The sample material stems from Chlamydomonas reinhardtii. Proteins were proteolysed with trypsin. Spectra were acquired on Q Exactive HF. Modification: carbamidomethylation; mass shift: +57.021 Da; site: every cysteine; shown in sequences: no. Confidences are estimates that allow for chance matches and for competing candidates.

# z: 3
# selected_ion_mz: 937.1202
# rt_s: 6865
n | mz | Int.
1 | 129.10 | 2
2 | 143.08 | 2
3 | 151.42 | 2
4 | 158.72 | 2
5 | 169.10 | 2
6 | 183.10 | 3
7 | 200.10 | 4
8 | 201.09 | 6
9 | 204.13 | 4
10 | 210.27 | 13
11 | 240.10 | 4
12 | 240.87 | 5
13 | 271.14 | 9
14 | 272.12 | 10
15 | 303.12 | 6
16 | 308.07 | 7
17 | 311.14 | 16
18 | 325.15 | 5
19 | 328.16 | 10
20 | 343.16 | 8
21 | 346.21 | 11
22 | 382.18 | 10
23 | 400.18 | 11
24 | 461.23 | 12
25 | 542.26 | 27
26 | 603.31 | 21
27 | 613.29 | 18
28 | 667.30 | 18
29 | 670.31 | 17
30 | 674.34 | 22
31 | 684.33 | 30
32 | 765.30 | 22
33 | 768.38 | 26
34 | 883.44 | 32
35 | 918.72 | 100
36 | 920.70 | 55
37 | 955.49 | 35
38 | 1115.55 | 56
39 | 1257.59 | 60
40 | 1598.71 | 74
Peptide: AAEAQAAAAGAAEQAQAAAANAQQAAADAAGK
Chance of being right: 90%
Modifications: none | Precursor error: +0.0 ppm | Intensity explained: 40% | Bonds covered: 13 of 31 | Taxon: Chlamydomonas reinhardtii | Neutral mass: 2808.339 Da
Peaks accounted for:
y_12 1115.55
b_11 883.44
b_8 684.33
b_6 542.26
y_8 674.34
y_7 603.31
b_7 613.29
b_8-NH3 667.30
y_5 461.23
internal AEAQ 400.18
y_4 346.21
b_3 272.12
internal QAQ 328.16
internal AQA 271.14
b_4 343.16
b_4-H2O 325.15
y_2 204.13
internal AAG 200.10
b_2 143.08
y_1-H2O 129.10